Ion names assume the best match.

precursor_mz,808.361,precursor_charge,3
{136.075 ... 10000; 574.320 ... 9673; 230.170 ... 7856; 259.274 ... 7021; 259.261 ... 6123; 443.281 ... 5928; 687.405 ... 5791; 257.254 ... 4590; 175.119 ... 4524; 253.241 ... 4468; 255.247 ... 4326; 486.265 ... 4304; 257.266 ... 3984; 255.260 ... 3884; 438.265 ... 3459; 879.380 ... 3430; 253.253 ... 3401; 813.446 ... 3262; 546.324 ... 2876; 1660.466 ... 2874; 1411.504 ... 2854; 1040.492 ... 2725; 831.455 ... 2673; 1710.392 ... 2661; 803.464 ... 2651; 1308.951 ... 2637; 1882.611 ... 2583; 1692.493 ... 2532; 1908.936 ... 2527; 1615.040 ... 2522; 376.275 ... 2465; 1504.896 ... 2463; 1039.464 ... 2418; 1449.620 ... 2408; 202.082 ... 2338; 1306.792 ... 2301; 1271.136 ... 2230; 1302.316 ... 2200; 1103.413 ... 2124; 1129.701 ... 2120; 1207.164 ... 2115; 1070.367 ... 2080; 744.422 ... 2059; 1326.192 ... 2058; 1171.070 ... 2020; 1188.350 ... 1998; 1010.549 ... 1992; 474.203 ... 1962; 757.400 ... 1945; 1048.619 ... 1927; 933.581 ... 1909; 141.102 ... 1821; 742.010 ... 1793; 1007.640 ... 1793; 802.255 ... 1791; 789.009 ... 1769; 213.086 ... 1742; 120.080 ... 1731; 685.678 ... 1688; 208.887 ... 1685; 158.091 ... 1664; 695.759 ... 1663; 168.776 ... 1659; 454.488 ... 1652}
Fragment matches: 175.119 [y1 +R], 443.281 [b3 +(tmt)-VGG], 574.320 [b4 +M], 687.405 [b5 +L], 744.422 [b6 +G], 831.455 [b7 +S], 158.091 [y1-NH3], 486.265 [y4-CH4SO], 879.380 [y7-CH4SO], 813.446 [b7-H2O], 546.324 [a4], 803.464 [a7], 136.075 [Y immonium], 230.170 [intact tag]
Likeliest peptide: (tmt)-VGGMLGSYDNEQYDDM(ox)IDR [0.90]
Mods: a TMT 6/10/11-plex tag on the N-terminus and oxidation on M16
Elemental formula: C98[13C]4H156N25[15N]O38S2
Calculated monoisotopic mass: 2422.0620 Da
Bond coverage: 6 of 18
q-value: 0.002
From protein: VWFD domain-containing protein (MGAL_10B075027, A0A8B6DL53)
Residues: 1167-1185
Organism: Mytilus galloprovincialis
Order not fixed by the main ion series: V1-G3, Y8-D18

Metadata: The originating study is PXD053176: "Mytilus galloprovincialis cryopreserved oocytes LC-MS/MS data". Species sampled: Mytilus galloprovincialis. Sample details: material: oocytes; multiplexed conditions: seawater control, DMSO 1.5 M, ethylene glycol 1.5 M, each cryoprotectant with flash freezing or monitored slow freezing; fraction: 3. Protein cleavage by trypsin. The mass spectrometer used for acquisition was LTQ Orbitrap Elite.